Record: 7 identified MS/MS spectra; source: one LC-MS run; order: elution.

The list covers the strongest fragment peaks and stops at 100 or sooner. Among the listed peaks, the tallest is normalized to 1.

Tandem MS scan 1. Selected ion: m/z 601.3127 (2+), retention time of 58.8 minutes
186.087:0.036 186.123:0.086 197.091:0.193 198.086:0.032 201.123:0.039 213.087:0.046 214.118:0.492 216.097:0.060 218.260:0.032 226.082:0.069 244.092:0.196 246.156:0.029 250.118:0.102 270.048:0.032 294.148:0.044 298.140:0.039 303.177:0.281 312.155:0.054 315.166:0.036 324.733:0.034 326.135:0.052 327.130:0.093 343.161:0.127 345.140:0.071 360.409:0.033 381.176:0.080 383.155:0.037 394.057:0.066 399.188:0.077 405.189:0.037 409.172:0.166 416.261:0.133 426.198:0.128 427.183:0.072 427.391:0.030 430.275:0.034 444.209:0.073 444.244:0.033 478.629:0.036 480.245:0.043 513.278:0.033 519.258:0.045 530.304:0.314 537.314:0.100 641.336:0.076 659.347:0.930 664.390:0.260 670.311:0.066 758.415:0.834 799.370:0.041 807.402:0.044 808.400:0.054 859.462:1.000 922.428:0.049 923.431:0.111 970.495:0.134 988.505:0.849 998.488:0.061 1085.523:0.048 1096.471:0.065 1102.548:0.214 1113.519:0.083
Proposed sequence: VNETVENIGAR - 99%
Error: +0.8 ppm; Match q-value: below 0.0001; Source protein: ATP-dependent protease ATPase subunit HslU (hslU, Q8KD63); Organism: Chlorobaculum tepidum
Explained peaks:
a(2): 186.123
b(2)-NH3: 197.091
int. TV: 201.123
b(2): 214.118
int. NE-CO: 216.097
int. NE-H2O: 226.082
int. NE: 244.092
y(2): 246.156
y(3): 303.177
a(3): 315.166
b(3)-NH3: 326.135
int. NET-H2O: 327.130
b(3): 343.161
int. NET: 345.140
y(4): 416.261
b(4)-H2O: 426.198
b(4)-NH3: 427.183
b(4): 444.209
y(5)-NH3: 513.278
y(5): 530.304
y(6)-H2O: 641.336
y(6): 659.347
y(7): 758.415
y(8): 859.462
y(9)-H2O: 970.495
y(9): 988.505
y(10)-NH3: 1085.523
y(10): 1102.548

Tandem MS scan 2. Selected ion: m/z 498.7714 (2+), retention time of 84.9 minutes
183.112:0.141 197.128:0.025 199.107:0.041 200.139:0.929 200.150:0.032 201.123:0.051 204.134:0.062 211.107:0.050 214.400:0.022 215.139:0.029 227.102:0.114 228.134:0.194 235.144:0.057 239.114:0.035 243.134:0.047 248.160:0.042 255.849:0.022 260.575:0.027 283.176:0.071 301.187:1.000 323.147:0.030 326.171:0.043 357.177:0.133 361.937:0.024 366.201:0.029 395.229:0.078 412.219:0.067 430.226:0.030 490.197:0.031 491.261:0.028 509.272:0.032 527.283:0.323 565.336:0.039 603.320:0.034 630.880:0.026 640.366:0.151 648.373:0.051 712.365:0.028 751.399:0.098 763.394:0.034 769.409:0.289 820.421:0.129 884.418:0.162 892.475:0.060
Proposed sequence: NIELPEPGK - 99%
Error: -0.5 ppm; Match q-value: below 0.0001; Source protein: Glutamate synthase [NADPH] large chain (gltB, Q8KFC6); Organism: Chlorobaculum tepidum
Explained peaks:
int. PE-CO: 199.107
a(2): 200.139
y(2): 204.134
b(2)-NH3: 211.107
int. IE-CO: 215.139
int. PE: 227.102
b(2): 228.134
int. IE: 243.134
y(3)-H2O: 283.176
y(3): 301.187
b(3): 357.177
y(4)-H2O: 412.219
y(4): 430.226
y(5)-H2O: 509.272
y(5): 527.283
y(6): 640.366
y(7)-H2O: 751.399
y(7): 769.409
Another precursor seems to contribute: IGDM[Oxidation]GLFTK [z=2] - y(2) 248.160, y(3) 395.229, b(5) 490.197, y(5) 565.336, y(6) 712.365, y(8) 884.418

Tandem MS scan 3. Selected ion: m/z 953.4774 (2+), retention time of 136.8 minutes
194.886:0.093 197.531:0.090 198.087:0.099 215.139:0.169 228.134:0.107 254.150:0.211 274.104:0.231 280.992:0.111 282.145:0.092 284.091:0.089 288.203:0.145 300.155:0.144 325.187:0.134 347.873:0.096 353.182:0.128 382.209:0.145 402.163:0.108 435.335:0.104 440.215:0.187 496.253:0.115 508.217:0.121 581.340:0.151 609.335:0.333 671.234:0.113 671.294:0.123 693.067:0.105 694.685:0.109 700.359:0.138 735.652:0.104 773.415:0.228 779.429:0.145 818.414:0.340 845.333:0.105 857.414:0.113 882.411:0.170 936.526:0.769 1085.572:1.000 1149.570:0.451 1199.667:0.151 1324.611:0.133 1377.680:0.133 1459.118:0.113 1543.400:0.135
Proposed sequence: ELGASADLPAVGFAVGM[Oxidation]ER - 90%
Error: +5.3 ppm; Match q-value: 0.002; Source protein: Histidine--tRNA ligase (hisS, Q8KFT6); Organism: Chlorobaculum tepidum
Explained peaks:
a(2): 215.139
int. AVG: 228.134
int. SAD: 274.104
b(3)-H2O: 282.145
b(3): 300.155
int. PAVG: 325.187
b(4)-H2O: 353.182
b(5)-H2O: 440.215
y(4): 508.217
y(8)-CH4SO: 818.414
y(8): 882.411
y(11)-CH4SO: 1085.572
y(11): 1149.570
y(13): 1377.680

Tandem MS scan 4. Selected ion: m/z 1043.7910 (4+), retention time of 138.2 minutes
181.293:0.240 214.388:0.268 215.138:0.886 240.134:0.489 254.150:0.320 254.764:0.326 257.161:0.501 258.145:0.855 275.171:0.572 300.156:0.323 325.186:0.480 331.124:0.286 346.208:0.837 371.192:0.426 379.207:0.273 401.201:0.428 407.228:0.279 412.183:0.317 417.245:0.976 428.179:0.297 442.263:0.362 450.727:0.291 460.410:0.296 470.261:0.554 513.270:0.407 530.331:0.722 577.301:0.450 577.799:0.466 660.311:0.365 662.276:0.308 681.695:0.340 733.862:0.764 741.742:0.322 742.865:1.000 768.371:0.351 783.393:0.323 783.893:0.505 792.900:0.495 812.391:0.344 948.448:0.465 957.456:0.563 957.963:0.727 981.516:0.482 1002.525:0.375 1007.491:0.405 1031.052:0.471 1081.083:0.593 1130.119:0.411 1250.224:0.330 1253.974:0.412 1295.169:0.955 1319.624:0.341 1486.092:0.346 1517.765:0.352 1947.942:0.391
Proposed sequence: ELGAVIHQGHQAENVGASDVVVYSSAVRPESNVEILAAQK - 90%
Error: +1.2 ppm; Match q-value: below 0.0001; Source protein: UDP-N-acetylmuramate--L-alanine ligase (murC, Q8KGD5); Organism: Chlorobaculum tepidum
Explained peaks:
a(2): 215.138
y(2)-H2O: 257.161
y(2)-NH3: 258.145
y(2): 275.171
b(3): 300.156
int. ESN: 331.124
y(3): 346.208
b(4): 371.192
int. IHQ: 379.207
int. SDVV: 401.201
y(4): 417.245
int. PESN: 428.179
a(5): 442.263
b(5): 470.261
y(5): 530.331
b(14)-H2O++: 733.862
b(14)++: 742.865
b(15)-H2O++: 783.393
b(15)-H2O++ isotope: 783.893
b(16)-NH3++: 812.391
b(19)-H2O++: 948.448
b(19)++: 957.456
b(19)++ isotope: 957.963
y(18)++: 981.516
y(19)++: 1031.052
y(21)++: 1130.119
y(25)++: 1295.169

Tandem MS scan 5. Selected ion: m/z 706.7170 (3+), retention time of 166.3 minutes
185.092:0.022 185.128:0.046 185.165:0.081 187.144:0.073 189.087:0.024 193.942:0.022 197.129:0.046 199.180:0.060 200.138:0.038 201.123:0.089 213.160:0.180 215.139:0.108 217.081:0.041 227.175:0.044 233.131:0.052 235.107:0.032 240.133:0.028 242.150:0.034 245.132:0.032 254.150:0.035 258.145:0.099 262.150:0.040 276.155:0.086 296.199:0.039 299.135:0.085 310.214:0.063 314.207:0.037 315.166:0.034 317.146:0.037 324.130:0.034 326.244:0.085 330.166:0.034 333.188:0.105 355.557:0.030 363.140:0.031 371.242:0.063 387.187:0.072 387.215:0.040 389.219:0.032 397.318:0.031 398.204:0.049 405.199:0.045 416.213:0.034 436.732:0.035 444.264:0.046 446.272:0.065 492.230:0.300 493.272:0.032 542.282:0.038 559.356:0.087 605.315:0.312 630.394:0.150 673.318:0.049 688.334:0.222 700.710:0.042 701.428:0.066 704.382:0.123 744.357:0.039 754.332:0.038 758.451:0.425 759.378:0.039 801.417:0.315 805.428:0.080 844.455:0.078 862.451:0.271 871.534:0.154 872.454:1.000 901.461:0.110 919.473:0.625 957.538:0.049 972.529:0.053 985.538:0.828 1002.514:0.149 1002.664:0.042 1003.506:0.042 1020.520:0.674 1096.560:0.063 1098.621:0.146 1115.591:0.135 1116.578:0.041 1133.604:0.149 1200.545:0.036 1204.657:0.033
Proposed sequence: KAMLEDIAILTGGTVISEEK - 99%
Error: +0.1 ppm; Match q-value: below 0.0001; Source protein: Chaperonin GroEL (groEL, Q8KF02); Organism: Chlorobaculum tepidum
Explained peaks:
int. IA: 185.128
int. LT-CO: 187.144
int. SE-CO: 189.087
int. LT-H2O: 197.129
int. IL-CO: 199.180
b(2): 200.138
int. TV: 201.123
int. LT: 215.139
int. SE: 217.081
int. IL: 227.175
int. ML: 245.132
y(2)-H2O: 258.145
y(2): 276.155
int. TVI-H2O: 296.199
int. TVI: 314.207
int. GGTV: 315.166
int. TGGT: 317.146
int. ISE: 330.166
y(3)-H2O: 387.187
y(3): 405.199
b(8)++: 436.732
b(4): 444.264
y(4): 492.230
b(9)++: 493.272
y(5): 605.315
b(6): 688.334
p-H2O+++: 700.710
y(6): 704.382
b(7): 801.417
y(7): 805.428
a(8): 844.455
y(8): 862.451
b(8): 872.454
y(9)-H2O: 901.461
y(9): 919.473
a(9): 957.538
b(9): 985.538
y(10)-H2O: 1002.514
y(10): 1020.520
b(10): 1098.621
y(11)-H2O: 1115.591
y(11)-NH3: 1116.578
y(11): 1133.604
Another precursor seems to contribute: VLLVTGSADGGGSMLGAALLASR [z=3] - b(2) 213.160, y(2) 262.150, b(3) 326.244, y(3) 333.188, y(4) 446.272, y(5) 559.356, y(6) 630.394, y(7) 701.428, y(8) 758.451, y(9) 871.534

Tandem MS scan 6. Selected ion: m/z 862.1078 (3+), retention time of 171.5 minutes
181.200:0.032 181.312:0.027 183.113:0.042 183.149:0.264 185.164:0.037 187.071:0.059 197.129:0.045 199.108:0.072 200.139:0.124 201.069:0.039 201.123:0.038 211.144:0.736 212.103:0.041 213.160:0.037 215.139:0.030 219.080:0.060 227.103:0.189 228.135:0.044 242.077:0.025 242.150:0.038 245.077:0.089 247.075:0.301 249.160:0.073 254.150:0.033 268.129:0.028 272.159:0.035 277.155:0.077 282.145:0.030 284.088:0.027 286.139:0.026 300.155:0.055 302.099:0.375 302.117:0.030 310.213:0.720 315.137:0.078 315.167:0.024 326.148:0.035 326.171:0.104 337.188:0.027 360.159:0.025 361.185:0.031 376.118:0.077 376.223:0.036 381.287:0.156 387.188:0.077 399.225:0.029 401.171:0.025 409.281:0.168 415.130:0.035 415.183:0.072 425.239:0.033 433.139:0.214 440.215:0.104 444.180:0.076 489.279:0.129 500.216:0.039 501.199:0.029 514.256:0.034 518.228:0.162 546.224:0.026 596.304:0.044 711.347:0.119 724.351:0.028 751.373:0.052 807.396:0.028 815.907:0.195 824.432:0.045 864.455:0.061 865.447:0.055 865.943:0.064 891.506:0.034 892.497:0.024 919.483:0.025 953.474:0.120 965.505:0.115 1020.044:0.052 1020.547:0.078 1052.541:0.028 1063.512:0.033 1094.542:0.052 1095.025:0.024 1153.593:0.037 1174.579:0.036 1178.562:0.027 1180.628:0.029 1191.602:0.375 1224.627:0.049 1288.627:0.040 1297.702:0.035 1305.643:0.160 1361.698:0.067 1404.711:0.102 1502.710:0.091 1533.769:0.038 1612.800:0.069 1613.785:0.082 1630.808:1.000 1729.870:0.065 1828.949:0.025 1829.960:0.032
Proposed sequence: MDEGIPLVVPEVNPETIFDREGK - 99%
Error: +4.8 ppm; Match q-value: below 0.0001; Source protein: Aspartate-semialdehyde dehydrogenase (asd, Q8KB62); Organism: Chlorobaculum tepidum
Explained peaks:
a(2): 219.080
b(2): 247.075
int. EGI-H2O: 282.145
int. DEG-H2O: 284.088
int. EGI: 300.155
int. DEG: 302.099
int. PLV: 310.213
y(3)-H2O: 315.167
int. VPE: 326.171
b(3): 376.118
int. PLVV: 409.281
b(4)-H2O: 415.130
int. DEGI: 415.183
int. VVPE: 425.239
b(4): 433.139
int. PEVN: 440.215
y(4): 489.279
a(5): 518.228
b(5): 546.224
y(10)++: 596.304
y(6): 751.373
y(14)-NH3++: 807.396
y(14)++: 815.907
y(7): 864.455
y(15)++: 865.447
y(15)++ isotope: 865.943
y(8): 965.505
y(18)++: 1020.044
y(18)++ isotope: 1020.547
y(9): 1094.542
y(10)-NH3: 1174.579
y(10): 1191.602
y(11)-NH3: 1288.627
y(11): 1305.643
y(12): 1404.711
y(14)-H2O: 1612.800
y(14)-NH3: 1613.785
y(14): 1630.808
y(15): 1729.870
y(16): 1828.949
y(16) isotope: 1829.960

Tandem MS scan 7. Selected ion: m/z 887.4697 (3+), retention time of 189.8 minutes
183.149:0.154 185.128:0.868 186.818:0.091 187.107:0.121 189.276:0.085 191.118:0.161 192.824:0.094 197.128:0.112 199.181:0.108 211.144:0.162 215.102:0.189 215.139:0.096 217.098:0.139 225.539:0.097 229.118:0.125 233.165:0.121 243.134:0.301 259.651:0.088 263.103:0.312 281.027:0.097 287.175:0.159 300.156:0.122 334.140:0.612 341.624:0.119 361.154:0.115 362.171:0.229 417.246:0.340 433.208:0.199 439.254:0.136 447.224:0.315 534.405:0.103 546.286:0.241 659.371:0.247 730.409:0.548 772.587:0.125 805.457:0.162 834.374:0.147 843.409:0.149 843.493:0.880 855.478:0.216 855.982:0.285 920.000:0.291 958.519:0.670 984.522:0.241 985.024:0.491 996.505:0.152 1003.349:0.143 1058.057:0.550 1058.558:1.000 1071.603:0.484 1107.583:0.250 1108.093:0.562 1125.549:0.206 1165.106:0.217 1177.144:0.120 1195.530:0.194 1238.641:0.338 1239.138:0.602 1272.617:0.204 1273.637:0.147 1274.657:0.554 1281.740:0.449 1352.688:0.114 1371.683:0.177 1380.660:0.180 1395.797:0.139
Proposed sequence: IAFDVFEETGRNPLLDIAIELER - 99%
Error: +0.6 ppm; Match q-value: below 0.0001; Source protein: Citrate synthase (gltA, Q8KBF3); Organism: Chlorobaculum tepidum
Explained peaks:
int. PL-CO: 183.149
b(2): 185.128
int. DV-CO: 187.107
int. PL: 211.144
int. DV: 215.102
int. IE-CO: 215.139
int. LD: 229.118
int. IE: 243.134
int. FD: 263.103
int. DIA: 300.156
int. AFD: 334.140
int. FDV: 362.171
y(3): 417.246
int. AFDV: 433.208
int. PLLD: 439.254
b(4): 447.224
b(5): 546.286
y(5): 659.371
y(6): 730.409
y(7): 843.493
y(15)++: 855.478
y(15)++ isotope: 855.982
y(16)++: 920.000
y(8): 958.519
y(17)++: 984.522
y(17)++ isotope: 985.024
b(19)++: 1058.057
b(19)++ isotope: 1058.558
y(9): 1071.603
y(19)++: 1107.583
y(19)++ isotope: 1108.093
y(20)++: 1165.106
y(21)++: 1238.641
y(21)++ isotope: 1239.138
y(11): 1281.740

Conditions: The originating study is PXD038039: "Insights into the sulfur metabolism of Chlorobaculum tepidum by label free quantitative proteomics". Sample species: Chlorobaculum tepidum TLS. The peptides result from digestion with trypsin. Fragment ions were generated by HCD.